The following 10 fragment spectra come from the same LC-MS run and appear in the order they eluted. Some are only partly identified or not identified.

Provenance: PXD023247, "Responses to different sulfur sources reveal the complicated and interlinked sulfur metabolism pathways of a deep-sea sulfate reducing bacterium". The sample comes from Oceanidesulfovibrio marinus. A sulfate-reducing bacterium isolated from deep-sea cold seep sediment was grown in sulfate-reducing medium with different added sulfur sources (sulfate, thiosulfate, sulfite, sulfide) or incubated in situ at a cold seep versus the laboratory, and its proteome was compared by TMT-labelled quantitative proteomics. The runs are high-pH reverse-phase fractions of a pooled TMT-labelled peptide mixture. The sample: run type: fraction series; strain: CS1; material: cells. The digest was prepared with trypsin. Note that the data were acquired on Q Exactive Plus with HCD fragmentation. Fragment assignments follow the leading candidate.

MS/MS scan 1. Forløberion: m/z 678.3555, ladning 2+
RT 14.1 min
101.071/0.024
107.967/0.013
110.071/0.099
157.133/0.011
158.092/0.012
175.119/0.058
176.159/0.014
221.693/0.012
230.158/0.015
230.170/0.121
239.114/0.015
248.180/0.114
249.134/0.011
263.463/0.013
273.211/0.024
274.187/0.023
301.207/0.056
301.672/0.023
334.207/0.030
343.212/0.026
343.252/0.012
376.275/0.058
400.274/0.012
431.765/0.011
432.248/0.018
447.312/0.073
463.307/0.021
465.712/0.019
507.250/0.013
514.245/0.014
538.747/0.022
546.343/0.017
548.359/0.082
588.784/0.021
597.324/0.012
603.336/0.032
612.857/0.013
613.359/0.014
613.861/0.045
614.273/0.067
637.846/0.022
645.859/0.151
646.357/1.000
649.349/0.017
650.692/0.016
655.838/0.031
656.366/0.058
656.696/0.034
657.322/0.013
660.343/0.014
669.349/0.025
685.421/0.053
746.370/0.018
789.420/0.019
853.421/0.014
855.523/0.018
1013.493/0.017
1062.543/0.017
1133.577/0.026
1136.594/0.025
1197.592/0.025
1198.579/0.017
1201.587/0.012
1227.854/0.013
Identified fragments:
y1: 376.275
y2: 463.307
y5: 853.421
b1: 301.207
b2: 432.248
b5: 746.370
y3-CH4SO: 546.343
a1: 273.211
p-CH4SO²⁺: 646.357
p-H2O²⁺: 669.349
intact tag: 230.170
Interpretation: (tmt)-AMANEM(ox)SK(tmt) (85%)
Mass error: -1.9 ppm
Matched intensity: 47%
Cleavages seen: 6 of 7
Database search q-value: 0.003
Measured neutral mass: 1354.696 Da

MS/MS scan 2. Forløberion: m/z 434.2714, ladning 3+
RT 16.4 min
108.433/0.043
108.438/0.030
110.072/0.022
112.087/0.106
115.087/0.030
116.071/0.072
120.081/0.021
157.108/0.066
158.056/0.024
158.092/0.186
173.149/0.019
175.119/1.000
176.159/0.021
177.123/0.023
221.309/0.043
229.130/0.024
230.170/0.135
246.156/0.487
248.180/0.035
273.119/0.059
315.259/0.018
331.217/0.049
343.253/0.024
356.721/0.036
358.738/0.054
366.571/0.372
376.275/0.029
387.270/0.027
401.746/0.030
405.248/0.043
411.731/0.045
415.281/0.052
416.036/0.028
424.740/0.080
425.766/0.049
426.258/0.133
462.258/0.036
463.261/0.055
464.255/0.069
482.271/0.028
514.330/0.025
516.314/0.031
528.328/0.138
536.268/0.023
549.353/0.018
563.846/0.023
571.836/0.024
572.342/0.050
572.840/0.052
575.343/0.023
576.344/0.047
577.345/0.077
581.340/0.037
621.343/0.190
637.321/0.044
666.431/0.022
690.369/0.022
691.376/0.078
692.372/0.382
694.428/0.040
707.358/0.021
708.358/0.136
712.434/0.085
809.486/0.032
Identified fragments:
y1: 175.119
y2: 246.156
b2²⁺: 358.738
b3²⁺: 415.281
b5²⁺: 528.328
b6²⁺: 563.846
y1-H2O: 157.108
y1-NH3: 158.092
y2-NH3: 229.130
Imm-R-NH3: 112.087
intact tag: 230.170
Interpretation: (tmt)-K(tmt)ELPEAR (30%)
Measured neutral mass: 1299.792 Da

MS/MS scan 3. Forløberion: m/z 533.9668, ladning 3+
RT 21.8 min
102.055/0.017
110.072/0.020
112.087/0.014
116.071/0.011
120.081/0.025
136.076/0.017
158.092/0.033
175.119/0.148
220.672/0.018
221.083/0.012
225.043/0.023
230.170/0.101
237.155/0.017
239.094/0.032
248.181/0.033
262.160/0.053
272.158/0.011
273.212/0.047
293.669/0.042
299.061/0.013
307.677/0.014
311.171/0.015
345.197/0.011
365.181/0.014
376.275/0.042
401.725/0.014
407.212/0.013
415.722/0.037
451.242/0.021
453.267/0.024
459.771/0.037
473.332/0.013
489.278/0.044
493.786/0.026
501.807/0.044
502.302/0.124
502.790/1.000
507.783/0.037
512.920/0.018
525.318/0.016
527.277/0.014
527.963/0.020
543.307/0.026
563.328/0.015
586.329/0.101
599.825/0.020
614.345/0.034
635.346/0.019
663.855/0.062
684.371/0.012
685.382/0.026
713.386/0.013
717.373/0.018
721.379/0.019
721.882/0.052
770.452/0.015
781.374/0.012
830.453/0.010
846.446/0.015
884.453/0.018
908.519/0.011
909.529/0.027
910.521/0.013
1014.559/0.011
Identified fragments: none made
Interpretation: no confident match
Measured neutral mass: 1598.879 Da

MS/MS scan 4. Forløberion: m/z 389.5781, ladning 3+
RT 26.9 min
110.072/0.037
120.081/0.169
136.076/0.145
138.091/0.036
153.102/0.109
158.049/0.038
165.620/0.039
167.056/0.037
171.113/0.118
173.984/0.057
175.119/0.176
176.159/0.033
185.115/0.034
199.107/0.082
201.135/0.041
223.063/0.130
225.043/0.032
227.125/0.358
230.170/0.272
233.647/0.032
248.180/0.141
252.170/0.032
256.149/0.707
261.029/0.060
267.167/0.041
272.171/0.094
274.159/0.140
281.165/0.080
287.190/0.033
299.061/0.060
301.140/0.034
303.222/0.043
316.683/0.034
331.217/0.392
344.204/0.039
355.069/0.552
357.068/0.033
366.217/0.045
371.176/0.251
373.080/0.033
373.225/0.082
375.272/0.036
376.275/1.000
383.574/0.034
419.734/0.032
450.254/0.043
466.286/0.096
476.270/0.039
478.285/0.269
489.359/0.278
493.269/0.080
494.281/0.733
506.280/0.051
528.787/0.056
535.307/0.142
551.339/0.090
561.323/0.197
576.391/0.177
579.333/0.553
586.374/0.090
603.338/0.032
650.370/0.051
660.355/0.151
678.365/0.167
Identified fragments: none made
Interpretation: unidentified
Measured neutral mass: 1165.712 Da

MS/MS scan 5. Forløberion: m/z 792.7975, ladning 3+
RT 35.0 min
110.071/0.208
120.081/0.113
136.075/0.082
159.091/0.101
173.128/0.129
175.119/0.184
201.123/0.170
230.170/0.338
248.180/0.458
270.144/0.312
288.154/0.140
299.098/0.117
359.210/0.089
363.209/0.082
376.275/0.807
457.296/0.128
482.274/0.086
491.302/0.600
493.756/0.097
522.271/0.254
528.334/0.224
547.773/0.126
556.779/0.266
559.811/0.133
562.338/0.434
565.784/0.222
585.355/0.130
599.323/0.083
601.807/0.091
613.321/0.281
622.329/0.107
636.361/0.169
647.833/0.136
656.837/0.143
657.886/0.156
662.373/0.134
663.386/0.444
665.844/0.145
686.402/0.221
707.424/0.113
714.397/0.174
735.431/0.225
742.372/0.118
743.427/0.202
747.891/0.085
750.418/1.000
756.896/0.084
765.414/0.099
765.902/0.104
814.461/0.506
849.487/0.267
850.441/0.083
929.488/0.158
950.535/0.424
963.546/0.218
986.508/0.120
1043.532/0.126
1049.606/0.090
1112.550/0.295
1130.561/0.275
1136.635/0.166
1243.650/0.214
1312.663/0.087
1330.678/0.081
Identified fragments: none made
Interpretation: no reliable match
Measured neutral mass: 2375.371 Da

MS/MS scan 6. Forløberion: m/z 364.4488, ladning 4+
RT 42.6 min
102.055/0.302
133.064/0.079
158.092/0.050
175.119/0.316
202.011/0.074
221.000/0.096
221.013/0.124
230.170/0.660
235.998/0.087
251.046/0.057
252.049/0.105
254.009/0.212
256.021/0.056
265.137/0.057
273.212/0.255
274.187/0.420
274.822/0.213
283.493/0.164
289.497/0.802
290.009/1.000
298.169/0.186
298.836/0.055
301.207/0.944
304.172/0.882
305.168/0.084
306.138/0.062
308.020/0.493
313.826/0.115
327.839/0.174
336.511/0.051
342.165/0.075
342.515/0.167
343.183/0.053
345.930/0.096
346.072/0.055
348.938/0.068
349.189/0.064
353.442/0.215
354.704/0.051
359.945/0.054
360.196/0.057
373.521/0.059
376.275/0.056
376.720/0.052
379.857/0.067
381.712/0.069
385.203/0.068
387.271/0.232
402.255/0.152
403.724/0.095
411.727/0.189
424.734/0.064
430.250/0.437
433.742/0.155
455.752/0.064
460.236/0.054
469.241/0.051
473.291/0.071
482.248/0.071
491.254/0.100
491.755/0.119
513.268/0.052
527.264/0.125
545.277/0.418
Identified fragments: none made
Interpretation: no reliable match
Measured neutral mass: 1453.766 Da

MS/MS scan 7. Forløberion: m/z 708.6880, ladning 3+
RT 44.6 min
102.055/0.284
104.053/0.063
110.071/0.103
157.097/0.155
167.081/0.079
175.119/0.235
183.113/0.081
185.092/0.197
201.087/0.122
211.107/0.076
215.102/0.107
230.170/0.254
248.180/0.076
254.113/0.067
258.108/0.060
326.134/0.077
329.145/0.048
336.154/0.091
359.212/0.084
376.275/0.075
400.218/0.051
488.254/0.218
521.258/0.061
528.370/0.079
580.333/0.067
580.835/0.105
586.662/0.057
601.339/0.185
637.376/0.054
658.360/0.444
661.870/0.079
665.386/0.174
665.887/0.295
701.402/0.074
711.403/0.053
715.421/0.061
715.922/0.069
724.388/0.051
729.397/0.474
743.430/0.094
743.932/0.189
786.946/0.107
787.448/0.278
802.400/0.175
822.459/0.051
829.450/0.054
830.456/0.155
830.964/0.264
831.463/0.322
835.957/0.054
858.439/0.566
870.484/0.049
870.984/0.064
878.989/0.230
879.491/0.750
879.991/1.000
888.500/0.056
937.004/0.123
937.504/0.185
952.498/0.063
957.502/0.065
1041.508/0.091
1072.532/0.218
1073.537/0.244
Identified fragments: none made
Interpretation: unassigned
Measured neutral mass: 2123.042 Da
Several fragments fit a peptide of similar m/z: (tmt)-EELGAEVDPSSGVGIK(tmt)PIC(cam)AWR/4 at m/z 707.88, with y1 175.119, b2 488.254, b3 601.339, b4 658.360, b5 729.397, y6 802.400, b6 858.439, b8 1072.532

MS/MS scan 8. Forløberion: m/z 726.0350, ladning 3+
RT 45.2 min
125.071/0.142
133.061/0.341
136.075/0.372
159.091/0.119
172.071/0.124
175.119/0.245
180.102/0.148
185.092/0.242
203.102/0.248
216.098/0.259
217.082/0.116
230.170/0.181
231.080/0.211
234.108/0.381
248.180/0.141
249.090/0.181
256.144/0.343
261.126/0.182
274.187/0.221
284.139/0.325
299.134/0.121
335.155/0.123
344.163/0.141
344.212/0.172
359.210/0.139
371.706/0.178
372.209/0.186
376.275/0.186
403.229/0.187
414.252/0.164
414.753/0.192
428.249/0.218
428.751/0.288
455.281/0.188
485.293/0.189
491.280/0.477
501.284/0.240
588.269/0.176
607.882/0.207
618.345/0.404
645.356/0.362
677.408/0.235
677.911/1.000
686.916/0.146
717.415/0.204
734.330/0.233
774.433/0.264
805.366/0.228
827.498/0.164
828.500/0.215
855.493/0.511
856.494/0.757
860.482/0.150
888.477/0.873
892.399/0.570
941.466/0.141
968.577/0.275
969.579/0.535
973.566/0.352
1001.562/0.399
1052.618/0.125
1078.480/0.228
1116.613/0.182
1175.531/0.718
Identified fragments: none made
Interpretation: unassigned
Measured neutral mass: 2175.083 Da

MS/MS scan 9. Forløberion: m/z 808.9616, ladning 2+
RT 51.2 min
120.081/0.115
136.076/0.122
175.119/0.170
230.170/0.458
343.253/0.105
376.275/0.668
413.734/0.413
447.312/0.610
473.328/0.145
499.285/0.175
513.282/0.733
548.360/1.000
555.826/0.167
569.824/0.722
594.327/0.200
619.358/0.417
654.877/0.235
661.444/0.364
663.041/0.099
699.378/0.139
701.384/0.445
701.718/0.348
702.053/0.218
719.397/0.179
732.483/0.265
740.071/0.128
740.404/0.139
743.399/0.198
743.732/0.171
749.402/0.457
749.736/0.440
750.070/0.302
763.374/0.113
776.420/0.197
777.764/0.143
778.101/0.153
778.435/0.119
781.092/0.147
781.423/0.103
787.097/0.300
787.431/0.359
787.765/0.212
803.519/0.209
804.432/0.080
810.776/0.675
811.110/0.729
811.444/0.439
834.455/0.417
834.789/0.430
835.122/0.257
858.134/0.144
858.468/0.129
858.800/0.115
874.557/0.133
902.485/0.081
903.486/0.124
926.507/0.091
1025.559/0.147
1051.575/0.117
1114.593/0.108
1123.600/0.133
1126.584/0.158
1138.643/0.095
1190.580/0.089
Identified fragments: none made
Interpretation: no confident match
Measured neutral mass: 1615.909 Da

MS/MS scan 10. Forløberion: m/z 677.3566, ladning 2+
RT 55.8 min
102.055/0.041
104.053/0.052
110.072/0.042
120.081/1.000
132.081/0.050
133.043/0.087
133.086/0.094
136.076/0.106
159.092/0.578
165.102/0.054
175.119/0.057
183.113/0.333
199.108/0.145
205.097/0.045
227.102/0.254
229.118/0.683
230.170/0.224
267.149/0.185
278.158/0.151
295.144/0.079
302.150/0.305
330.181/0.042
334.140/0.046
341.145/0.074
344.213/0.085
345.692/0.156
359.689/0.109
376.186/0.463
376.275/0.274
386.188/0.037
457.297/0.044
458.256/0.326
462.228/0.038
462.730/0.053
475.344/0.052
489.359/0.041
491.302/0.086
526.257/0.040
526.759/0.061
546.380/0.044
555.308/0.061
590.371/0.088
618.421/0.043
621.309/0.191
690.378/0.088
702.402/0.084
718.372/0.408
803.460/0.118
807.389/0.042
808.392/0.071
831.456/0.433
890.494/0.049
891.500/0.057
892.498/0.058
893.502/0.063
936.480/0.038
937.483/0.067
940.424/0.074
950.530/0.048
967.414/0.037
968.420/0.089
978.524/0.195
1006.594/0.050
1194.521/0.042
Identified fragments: none made
Interpretation: unknown
Measured neutral mass: 1352.699 Da